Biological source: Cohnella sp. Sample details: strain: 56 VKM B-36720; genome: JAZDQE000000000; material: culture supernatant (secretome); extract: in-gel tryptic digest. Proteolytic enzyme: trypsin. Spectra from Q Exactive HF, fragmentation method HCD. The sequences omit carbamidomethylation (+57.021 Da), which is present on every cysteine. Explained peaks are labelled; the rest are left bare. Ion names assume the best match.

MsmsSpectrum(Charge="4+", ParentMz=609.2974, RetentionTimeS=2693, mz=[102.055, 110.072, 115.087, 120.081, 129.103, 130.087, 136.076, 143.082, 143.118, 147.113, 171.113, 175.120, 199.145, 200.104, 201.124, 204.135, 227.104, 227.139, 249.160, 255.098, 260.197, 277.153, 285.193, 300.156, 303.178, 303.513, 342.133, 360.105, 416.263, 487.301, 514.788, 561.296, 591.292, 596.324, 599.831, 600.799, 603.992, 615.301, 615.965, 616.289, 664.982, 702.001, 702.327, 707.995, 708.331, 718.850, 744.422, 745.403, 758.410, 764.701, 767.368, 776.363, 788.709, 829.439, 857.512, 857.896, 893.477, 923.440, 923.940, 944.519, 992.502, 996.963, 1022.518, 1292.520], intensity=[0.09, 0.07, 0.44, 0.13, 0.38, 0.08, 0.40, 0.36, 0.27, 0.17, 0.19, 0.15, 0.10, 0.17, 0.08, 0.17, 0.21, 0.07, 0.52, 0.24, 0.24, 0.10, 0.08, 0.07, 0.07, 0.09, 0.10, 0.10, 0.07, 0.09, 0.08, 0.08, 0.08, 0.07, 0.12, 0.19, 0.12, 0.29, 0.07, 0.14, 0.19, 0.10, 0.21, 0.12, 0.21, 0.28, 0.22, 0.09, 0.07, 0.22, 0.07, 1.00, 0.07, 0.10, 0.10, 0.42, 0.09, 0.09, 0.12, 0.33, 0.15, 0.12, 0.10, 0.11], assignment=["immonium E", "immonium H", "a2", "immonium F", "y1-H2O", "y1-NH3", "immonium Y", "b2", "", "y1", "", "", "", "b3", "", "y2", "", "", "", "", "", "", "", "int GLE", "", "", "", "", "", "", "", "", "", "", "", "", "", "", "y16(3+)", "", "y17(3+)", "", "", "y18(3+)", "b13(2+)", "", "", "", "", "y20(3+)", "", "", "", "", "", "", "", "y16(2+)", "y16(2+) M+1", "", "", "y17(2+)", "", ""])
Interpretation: AAGLEFGYHNHAFEFKPAQDGK 0.90
Molecular formula: C112H156N30O32 | Monoisotopic mass: 2433.1502 Da | Precursor error: +4.2 ppm | Share of listed intensity explained: 33% | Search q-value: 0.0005 | From protein: Sugar phosphate isomerase/epimerase (KB449_27810, A0ABT6TRC8) | Protein positions: 126-147 | Observed mass: 2433.160 Da | Order not fixed by the main ion series: G7-F13, E14-D20